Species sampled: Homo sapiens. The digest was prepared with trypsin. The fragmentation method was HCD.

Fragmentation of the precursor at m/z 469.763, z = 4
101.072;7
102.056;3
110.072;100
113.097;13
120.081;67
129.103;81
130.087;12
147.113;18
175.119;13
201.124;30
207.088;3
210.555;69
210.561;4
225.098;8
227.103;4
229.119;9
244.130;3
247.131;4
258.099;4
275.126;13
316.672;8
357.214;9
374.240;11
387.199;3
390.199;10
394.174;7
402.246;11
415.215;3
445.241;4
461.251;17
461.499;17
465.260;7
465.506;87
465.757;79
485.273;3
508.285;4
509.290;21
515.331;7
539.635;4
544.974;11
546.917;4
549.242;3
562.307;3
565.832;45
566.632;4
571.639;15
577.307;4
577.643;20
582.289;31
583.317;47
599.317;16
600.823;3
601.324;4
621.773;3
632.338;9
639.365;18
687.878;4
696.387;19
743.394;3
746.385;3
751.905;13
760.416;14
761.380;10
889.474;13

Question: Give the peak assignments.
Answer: 101.072 imm(Q); 102.056 imm(E); 120.081 imm(F); 129.103 y1-H2O; 130.087 y1-NH3; 147.113 y1; 201.124 int(DL-CO); 227.103 b2-NH3; 229.119 int(DL); 244.130 b2; 316.672 y5++; 357.214 b3; 390.199 y3; 445.241 y7++; 465.260 prec-H2O++++; 465.506 prec-NH3++++; 465.757 prec-NH3++++ M+1; 485.273 b4; 509.290 y8++; 544.974 y13+++; 565.832 y9++; 582.289 b5-NH3; 583.317 y14+++; 599.317 b5; 632.338 y5; 639.365 y10++; 687.878 y11-NH3++; 696.387 y11++; 746.385 b6; 751.905 y12-NH3++; 760.416 y12++; 761.380 y6; 889.474 y7

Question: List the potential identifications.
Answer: KDLQNFLKKENKNEK (very strong, 99%)

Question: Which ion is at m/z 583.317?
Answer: The peak at m/z 583.317 is assigned to y14+++, which represents the last 14 residues (DLQNFLKKENKNEK), charge 3+.

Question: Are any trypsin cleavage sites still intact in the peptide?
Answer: 4; cleavage was missed after K1, K8, K9 and K12.

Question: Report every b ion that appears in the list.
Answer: b2, b3, b4, b5 and b6.

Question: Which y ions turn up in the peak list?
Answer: y1, y3, y5, y6, y7, y8, y9, y10, y11, y12, y13 and y14.